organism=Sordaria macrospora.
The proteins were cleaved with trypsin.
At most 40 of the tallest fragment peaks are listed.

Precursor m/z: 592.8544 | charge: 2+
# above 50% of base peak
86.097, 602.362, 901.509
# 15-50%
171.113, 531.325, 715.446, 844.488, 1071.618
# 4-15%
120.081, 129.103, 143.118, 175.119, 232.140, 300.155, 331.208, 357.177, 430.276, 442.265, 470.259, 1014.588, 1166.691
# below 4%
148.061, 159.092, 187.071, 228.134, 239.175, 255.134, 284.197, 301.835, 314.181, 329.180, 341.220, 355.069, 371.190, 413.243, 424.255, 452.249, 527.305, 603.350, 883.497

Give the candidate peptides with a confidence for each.
IGIGELATVVGR (99%)

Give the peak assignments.
86.097 is Imm-L/I | 143.118 is a2 | 171.113 is b2 | 175.119 is y1 | 187.071 is internal GE | 228.134 is internal GIG | 232.140 is y2 | 284.197 is b3 | 300.155 is internal IGE | 314.181 is y3-NH3 | 331.208 is y3 | 341.220 is b4 | 357.177 is internal GIGE | 371.190 is internal GELA | 430.276 is y4 | 442.265 is a5 | 452.249 is b5-H2O | 470.259 is b5 | 527.305 is y11-H2O²⁺ | 531.325 is y5 | 602.362 is y6 | 715.446 is y7 | 844.488 is y8 | 883.497 is y9-H2O | 901.509 is y9 | 1014.588 is y10 | 1071.618 is y11